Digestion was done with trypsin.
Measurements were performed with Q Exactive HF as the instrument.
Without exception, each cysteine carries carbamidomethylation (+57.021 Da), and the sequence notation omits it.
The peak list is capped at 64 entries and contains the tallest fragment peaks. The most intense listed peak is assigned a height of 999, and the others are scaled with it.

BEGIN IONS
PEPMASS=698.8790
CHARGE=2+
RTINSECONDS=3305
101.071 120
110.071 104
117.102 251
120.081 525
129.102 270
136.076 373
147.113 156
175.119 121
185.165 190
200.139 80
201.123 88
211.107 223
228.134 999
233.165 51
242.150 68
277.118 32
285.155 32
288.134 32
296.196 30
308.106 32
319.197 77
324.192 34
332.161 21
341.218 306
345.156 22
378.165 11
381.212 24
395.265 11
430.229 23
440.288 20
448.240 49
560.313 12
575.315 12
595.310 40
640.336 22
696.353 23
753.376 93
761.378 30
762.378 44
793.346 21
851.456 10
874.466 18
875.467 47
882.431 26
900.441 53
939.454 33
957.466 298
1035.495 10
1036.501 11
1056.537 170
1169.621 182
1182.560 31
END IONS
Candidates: {"VQLVGFGTFSVN[Deamidated]K": "highly likely, 95%"}
Mods: deamidation on N12 | Intensity explained: 69% | Bonds covered: 9 of 12 | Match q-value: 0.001 | Neutral mass: 1395.743 Da | Residues the ladder does not order: V1-Q2, S10-N12
Identified fragments: 101.071 (Imm-Q), 120.081 (Imm-F), 129.102 (y1-H2O), 147.113 (y1), 200.139 (a2), 211.107 (b2-NH3), 228.134 (b2), 242.150 (int(QL)), 324.192 (b3-NH3), 341.218 (b3), 430.229 (y4-H2O), 440.288 (b4), 448.240 (y4), 595.310 (y5), 640.336 (y12-H2O^2+), 696.353 (y6), 753.376 (y7), 882.431 (y8-H2O), 900.441 (y8), 939.454 (y9-H2O), 957.466 (y9), 1056.537 (y10), 1169.621 (y11)